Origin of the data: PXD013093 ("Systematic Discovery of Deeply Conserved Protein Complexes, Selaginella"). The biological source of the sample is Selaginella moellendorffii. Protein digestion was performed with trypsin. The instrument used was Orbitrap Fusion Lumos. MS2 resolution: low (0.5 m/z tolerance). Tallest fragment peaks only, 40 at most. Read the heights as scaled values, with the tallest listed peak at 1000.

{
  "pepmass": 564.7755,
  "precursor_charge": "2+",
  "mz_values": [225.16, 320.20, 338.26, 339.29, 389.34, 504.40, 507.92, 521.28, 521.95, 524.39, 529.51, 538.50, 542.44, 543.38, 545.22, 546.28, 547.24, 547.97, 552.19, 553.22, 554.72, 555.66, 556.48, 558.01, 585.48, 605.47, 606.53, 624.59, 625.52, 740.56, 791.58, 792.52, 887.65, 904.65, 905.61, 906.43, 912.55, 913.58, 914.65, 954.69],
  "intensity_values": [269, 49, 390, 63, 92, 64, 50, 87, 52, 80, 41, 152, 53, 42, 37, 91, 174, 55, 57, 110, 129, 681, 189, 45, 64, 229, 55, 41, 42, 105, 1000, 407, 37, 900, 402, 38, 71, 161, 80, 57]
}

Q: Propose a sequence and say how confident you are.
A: SHIWTDVDR
Probability correct: 99%

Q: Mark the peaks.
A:
mz,ion
225.16,b(2)
320.20,b(3)-H2O
338.26,b(3)
389.34,y(3)
504.40,y(4)
521.28,y(8)^2
524.39,b(4)
555.66,p-H2O^2
605.47,y(5)
606.53,y(5) 13C
625.52,b(5)
740.56,b(6)
791.58,y(6)
792.52,y(6) 13C
887.65,y(7)-NH3
904.65,y(7)
905.61,y(7) 13C
954.69,b(8)